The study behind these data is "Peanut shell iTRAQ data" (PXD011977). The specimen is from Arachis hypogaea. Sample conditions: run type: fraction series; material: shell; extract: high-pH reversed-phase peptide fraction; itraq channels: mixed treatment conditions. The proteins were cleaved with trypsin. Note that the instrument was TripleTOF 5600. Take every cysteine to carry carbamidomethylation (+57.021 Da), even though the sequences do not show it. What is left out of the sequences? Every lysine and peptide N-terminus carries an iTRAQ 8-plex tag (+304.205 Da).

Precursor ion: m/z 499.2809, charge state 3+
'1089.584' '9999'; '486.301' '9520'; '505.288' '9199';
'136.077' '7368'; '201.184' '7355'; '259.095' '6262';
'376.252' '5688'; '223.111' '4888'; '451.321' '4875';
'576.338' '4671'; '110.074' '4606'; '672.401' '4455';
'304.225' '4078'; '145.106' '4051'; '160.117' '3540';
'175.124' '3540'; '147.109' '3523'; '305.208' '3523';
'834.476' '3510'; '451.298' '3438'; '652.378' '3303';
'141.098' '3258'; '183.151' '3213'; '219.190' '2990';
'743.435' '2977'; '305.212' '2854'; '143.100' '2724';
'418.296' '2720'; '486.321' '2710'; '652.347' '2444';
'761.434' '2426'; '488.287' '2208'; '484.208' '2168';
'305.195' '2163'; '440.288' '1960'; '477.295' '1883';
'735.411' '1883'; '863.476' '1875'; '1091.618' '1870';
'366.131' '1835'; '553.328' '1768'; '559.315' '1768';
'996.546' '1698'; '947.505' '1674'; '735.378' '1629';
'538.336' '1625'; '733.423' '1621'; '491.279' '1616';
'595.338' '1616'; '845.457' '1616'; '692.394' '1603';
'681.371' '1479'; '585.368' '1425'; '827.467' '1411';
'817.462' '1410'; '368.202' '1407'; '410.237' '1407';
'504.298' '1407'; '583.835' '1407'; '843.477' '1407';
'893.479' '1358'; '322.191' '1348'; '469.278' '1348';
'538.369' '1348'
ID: AEFTASVPLTR - very strong
Chemical formula: C60[13C]7H110N17[15N]O20; Theoretical neutral mass: 1494.8349 Da; Precursor error: -9.4 ppm; Bonds covered: 6 of 10; Precursor neutral mass: 1494.821 Da; Order taken from the database: F3-T4, P8-R11
Labelled peaks:
305.21  intact tag
376.25  b1
469.28  y4-NH3
477.30  a2
486.30  y4
505.29  b2
585.37  y5
672.40  y6
743.44  y7
827.47  y8-NH3
1089.58  b8-H2O